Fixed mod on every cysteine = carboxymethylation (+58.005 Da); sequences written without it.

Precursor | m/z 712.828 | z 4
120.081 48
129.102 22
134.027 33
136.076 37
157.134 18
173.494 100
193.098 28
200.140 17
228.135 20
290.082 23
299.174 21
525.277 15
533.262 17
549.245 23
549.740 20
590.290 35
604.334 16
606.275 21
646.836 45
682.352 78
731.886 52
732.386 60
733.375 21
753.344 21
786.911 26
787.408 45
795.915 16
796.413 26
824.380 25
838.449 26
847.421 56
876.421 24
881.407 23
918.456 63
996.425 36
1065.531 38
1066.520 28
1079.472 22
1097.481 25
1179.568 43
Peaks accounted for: 604.334 = y5; 733.375 = y6; 847.421 = y7; 918.456 = y8; 1065.531 = y9; 533.262 = y9^2; 1179.568 = y10; 590.290 = y10^2; 646.836 = y11^2; 682.352 = y12^2; 731.886 = y13^2; 795.915 = y14^2; 876.421 = y15^2; 606.275 = b5; 753.344 = b6; 824.380 = b7; 881.407 = b8; 996.425 = b9; 1097.481 = b10; 549.245 = b10^2; 129.102 = y1-18; 786.911 = y14-18^2; 787.408 = y14-17^2; 1079.472 = b10-18; 193.098 = a2; 200.140 = internal AK; 228.135 = internal QV; 290.082 = internal CQ; 299.174 = internal QVA; 120.081 = imm(F); 136.076 = imm(Y); 732.386 = y13^2+i; 796.413 = y14^2+i
Ranking:
* GYFHTFAGDTCQVALNFANEEEAKK: firm, 99%
Chemical formula: C126H182N32O42S; Calculated mass: 2847.2810 Da; Bonds covered: 16 of 24; Observed mass: 2847.283 Da; Residues whose order the peaks leave open: G1-T5, E21-K25

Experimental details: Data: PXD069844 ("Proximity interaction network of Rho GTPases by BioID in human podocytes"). Origin (species): Homo sapiens. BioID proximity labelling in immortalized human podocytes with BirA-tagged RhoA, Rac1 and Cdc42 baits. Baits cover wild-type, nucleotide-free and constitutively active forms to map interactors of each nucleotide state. Sample conditions: material: immortalized podocytes, streptavidin pulldown; treatment: BioID bait Cdc42; genotype: wild type. The digestion used trypsin. These spectra were measured on Orbitrap Fusion.